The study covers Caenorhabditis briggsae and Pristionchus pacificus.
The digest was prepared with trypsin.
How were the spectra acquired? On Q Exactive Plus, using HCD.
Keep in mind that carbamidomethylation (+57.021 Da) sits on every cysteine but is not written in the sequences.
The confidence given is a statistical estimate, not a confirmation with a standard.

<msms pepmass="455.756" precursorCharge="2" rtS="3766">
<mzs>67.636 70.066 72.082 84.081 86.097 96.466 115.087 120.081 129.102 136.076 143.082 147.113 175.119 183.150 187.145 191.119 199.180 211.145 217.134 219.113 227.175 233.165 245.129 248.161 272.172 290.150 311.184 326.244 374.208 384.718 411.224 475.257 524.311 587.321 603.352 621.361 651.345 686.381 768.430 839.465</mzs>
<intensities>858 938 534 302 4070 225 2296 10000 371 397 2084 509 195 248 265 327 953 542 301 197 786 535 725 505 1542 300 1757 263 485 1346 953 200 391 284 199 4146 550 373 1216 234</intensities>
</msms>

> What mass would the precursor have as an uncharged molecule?
Neutral mass: 909.497 Da; formula: (m/z − 1.00728) × 2.

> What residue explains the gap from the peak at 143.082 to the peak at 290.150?
For a gap of 147.068, the match is phenylalanine (F), with residue mass 147.068.

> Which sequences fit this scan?
AAFPLYTK
Certainty: high, 99%
Alternative assignments: none

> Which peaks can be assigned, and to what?
  120.081 immonium F
  621.361 y5
  86.097 immonium L/I
  115.087 a2
  143.082 b2
  311.184 y5^2
  384.718 y6^2
  768.430 y6
  411.224 y3
  70.066 immonium P
  245.129 internal FP
  211.145 internal PL
  147.113 y1
  248.161 y2
  374.208 internal PLY
  136.076 immonium Y
  524.311 y4
  129.102 y1-H2O
  191.119 internal AF-CO
  84.081 immonium K-NH3
  217.134 internal FP-CO
  290.150 b3
  183.150 internal PL-CO
  839.465 y7
  475.257 internal PLYT
  603.352 y5-H2O
  219.113 internal AF

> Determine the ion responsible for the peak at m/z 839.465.
m/z 839.465 is y7: the last 7 residues (AFPLYTK), charge 1+.

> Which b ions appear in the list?
b2 and b3.